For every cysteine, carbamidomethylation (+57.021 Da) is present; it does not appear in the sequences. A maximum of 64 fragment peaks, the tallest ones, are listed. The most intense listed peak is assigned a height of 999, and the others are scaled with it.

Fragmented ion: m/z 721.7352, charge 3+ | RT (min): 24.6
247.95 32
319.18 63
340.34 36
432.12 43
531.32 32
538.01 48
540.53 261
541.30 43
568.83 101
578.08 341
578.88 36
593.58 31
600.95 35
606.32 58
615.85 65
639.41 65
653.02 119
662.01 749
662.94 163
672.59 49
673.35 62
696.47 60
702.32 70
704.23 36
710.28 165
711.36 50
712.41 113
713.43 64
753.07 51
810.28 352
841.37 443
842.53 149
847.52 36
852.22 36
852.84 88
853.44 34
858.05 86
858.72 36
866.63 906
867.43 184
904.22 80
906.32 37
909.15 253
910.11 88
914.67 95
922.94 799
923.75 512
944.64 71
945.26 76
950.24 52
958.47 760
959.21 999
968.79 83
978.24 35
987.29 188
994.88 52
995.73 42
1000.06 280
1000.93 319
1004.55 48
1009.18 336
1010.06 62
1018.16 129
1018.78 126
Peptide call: AREIIEEHREQLNLIATK - 99%
Molecular formula: C93H159N29O30
Precursor mass error: +1.4 ppm
Explained intensity: 56%
Backbone bonds with an ion: 13 of 17
Protein: ATP-dependent zinc metalloprotease FtsH (ftsH, A0A2T5IPB1)
Protein positions: 596-613
Neutral mass: 2162.184 Da
Order not shown by the fragments: A1-R2, I5-E6, R9-Q11
Fragment annotation: 319.18 [y3], 540.53 [b13^3], 578.08 [b14^3], 593.58 [y10^2], 653.02 [y11-18^2], 662.01 [y11^2], 696.47 [b11^2], 712.41 [b6], 713.43 [b6 iso1], 753.07 [b12^2], 810.28 [b13^2], 841.37 [b7], 842.53 [b7 iso1], 847.52 [y14^2], 866.63 [b14^2], 904.22 [y15^2], 922.94 [b15^2], 958.47 [b16^2], 968.79 [y16^2], 1000.06 [b17-18^2], 1009.18 [b17^2]

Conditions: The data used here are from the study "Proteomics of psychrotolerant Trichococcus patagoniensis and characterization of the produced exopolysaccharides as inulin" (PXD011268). Source species: Trichococcus patagoniensis. enzyme=trypsin. Precursors were fragmented using CID; instrument: LTQ Orbitrap. Expect fragment mass errors of up to 0.5 m/z.